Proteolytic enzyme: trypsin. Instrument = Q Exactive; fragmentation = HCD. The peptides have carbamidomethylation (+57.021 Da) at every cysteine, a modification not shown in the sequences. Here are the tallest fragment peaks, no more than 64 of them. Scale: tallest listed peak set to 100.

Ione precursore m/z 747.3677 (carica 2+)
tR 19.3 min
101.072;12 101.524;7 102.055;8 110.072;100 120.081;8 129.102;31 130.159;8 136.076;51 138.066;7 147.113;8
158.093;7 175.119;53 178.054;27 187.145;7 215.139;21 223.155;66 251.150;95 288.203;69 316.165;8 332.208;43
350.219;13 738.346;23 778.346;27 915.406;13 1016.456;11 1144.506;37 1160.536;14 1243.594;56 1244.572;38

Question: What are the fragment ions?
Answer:
175.119 → y1
778.346 → y5
915.406 → y6
1016.456 → y7
1144.506 → y8
1243.594 → y9
251.150 → b2
350.219 → b3
158.093 → y1-NH3
332.208 → b3-H2O
223.155 → a2
101.072 → imm(Q)
110.072 → imm(H)
136.076 → imm(Y)

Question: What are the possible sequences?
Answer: HLVQTHYYNYR
P(correct): 99%

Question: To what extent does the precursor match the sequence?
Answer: Expected m/z 747.3678; deviation -0.2 ppm.

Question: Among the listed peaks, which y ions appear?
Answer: y1, y5, y6, y7, y8 and y9.

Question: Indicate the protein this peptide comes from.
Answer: Ribonuclease P protein subunit p40 (RPP40, O75818), residues 31 to 41.

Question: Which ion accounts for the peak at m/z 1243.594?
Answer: m/z 1243.594 = y9; the last 9 residues (VQTHYYNYR), charge 1+.